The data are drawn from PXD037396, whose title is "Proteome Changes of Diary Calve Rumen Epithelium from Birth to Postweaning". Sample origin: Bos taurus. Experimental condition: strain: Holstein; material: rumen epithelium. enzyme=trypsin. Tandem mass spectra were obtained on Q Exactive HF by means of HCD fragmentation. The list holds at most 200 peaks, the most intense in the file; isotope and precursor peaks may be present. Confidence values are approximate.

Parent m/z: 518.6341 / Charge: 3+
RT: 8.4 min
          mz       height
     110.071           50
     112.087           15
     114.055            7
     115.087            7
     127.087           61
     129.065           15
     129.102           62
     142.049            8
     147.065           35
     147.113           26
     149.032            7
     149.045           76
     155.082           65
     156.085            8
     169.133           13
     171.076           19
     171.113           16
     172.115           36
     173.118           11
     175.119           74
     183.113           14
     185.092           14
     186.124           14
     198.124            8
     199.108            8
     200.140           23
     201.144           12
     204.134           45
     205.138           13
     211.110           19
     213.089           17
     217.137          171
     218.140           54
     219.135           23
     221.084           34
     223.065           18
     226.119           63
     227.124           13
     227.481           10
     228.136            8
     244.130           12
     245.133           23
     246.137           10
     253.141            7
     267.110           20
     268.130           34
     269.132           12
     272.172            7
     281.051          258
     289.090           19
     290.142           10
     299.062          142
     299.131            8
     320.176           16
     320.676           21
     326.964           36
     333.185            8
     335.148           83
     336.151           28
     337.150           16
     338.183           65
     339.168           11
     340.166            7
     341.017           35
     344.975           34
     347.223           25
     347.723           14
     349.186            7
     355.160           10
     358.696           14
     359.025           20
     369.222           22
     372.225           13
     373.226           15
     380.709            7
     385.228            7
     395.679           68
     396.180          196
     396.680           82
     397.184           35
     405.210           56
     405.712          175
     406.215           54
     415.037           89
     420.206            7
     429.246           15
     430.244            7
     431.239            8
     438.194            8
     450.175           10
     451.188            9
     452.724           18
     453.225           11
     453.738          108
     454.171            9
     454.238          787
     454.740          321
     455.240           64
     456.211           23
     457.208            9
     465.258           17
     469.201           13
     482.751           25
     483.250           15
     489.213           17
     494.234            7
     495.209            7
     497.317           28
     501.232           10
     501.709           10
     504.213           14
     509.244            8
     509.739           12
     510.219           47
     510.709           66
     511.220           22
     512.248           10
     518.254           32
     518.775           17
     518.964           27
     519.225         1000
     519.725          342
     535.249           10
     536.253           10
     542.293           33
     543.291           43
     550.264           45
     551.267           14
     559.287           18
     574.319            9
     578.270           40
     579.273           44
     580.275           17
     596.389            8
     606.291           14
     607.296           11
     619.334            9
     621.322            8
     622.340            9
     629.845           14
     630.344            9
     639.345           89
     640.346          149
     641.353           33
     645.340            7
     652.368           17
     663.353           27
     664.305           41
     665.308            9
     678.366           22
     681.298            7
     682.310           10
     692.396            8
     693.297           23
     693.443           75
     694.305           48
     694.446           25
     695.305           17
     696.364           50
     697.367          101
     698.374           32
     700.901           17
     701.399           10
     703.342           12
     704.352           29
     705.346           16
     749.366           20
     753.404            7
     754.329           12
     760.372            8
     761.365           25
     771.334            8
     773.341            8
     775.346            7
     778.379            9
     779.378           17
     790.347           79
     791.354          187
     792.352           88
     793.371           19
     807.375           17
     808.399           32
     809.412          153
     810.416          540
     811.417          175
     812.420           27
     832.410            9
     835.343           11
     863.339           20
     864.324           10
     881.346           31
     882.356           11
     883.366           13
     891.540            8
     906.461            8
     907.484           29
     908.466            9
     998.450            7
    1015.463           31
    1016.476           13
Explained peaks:
175.119 y1 +R
272.172 y2 +P
369.222 y3 +P
497.317 y4 +K
596.389 y5 +V
693.443 y6 +P
347.223 y6^2
891.540 y8 +PT
186.124 b2 +KG
465.258 b5 +HAA
663.353 b7 +PT
380.709 b8^2 +P
431.239 b9^2 +T
645.340 b7-H2O
110.071 H immonium
112.087 R-NH3 immonium
347.723 y6^2+i
694.446 y6+i
Top candidate: KGHAAPTPTPVKPPR (90%)
Chemical formula: C70H116N22O18; Calculated mass: 1552.8838 Da; Share of listed intensity explained: 5%; Protein match: Caveolae-associated protein 3 (CAVIN3, A4FV37); Taxon: Bos taurus; Neutral mass: 1552.880 Da; Order taken from the database: K1-G2, H3-A5, P6-T7
Likely also present: MLPDKDC(cam)R, charge 2, m/z 517.74; its peaks: b2 245.133, y2 335.148, y3 450.175, b4 457.208, y4 578.270, y5 693.297, y6 790.347